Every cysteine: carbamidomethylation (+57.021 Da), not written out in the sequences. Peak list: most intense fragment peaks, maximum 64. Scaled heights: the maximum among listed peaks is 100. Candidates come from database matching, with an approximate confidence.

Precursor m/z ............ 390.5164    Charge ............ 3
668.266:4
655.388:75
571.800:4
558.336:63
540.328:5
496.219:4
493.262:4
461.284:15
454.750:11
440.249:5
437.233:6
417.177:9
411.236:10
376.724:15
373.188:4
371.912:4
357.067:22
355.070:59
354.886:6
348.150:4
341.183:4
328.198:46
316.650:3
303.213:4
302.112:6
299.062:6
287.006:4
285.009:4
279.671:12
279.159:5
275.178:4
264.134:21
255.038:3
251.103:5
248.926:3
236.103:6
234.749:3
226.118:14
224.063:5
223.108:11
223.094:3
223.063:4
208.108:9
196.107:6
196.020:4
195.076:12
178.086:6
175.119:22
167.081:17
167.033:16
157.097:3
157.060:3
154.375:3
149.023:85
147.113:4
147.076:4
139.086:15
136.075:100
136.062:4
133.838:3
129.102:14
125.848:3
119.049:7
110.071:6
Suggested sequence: YSS(ph)PPPASKR 95%
Mods: phosphorylation on S3 | Formula: C48H77N14O18P | Theoretical neutral mass: 1168.5278 Da | Intensity explained: 47% | Bond coverage: 7 of 9 | Observed mass: 1168.527 Da | Order taken from the database: Y1-S2, A7-S8
Fragment ions: immonium Y 136.08, y1 175.12, a2 223.11, b2 251.10, internal-SS(ph) 255.04, y5(2+) 279.67, y2 303.21, y6(2+) 328.20, y7(2+) 376.72, y8-H3PO4(2+) 411.24, b4-H3PO4 417.18, y9-H3PO4(2+) 454.75, y4 461.28, y5-H2O 540.33, y5 558.34, y6 655.39

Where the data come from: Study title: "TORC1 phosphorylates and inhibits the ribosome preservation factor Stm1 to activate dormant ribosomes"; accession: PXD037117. The study's record names Saccharomyces cerevisiae and Homo sapiens. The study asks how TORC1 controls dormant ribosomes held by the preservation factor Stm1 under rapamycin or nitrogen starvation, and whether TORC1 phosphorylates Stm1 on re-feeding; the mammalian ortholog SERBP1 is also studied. Sample details: extract: phosphopeptides (Fe(III)-IMAC enrichment). MS/MS acquired on Orbitrap Fusion Lumos.